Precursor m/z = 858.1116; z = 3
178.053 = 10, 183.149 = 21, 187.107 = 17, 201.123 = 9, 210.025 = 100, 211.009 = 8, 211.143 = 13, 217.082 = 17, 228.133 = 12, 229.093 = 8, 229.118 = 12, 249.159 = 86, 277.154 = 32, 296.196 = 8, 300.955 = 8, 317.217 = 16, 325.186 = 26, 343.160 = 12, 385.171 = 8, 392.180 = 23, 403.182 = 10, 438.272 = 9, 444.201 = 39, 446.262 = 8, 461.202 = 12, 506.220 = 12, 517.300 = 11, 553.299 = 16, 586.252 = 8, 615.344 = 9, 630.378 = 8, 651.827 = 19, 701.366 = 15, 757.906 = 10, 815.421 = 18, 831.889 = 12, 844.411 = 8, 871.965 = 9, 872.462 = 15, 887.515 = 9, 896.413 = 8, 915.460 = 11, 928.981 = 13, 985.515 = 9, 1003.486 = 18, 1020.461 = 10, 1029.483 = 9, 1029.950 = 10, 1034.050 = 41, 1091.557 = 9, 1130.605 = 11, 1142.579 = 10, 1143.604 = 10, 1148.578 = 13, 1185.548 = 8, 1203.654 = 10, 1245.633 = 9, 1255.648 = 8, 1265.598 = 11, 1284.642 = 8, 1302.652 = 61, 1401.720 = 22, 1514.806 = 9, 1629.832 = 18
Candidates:
1) YLDNPLNIDLVGDQDEKLAEGIK [99%]
Theoretical neutral mass: 2571.3068 Da
Share of listed intensity explained: 61%
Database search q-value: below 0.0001
Neutral mass: 2571.313 Da
Annotated peaks: 249.159 a2+ | 1302.652 y12+ | 1034.050 y19++ | 277.154 b2+ | 325.186 internal-NPL | 392.180 b3+ | 1401.720 y13+ | 183.149 internal-PL-CO | 651.827 y12++ | 1629.832 y15+ | 815.421 y15++ | 553.299 internal-PLNID | 317.217 y3+ | 701.366 y13++ | 872.462 y16++ isotope | 211.143 internal-PL | 928.981 y17++ | 1148.578 y21++ | 506.220 b4+ | 229.118 internal-LD | 228.133 internal-LN | 343.160 internal-LDN | 517.300 y5+ | 1130.605 y10+ | 757.906 y14++ | 1514.806 y14+ | 871.965 y16++ | 201.123 internal-LD-CO | 1245.633 y11+ | 985.515 y18++ | 438.272 internal-PLNI | 887.515 y8+ | 586.252 b5-NH3+ | 630.378 y6+ | 1284.642 y12-H2O+ | 446.262 y4+

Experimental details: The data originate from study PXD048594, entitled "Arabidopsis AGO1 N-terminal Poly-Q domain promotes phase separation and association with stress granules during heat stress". The sample analysed here came from Arabidopsis thaliana. Conditions of this sample: material: seedlings, GFP immunoprecipitate. The peptides come from proteins digested with trypsin. The experiment used Q Exactive Plus as its mass spectrometer.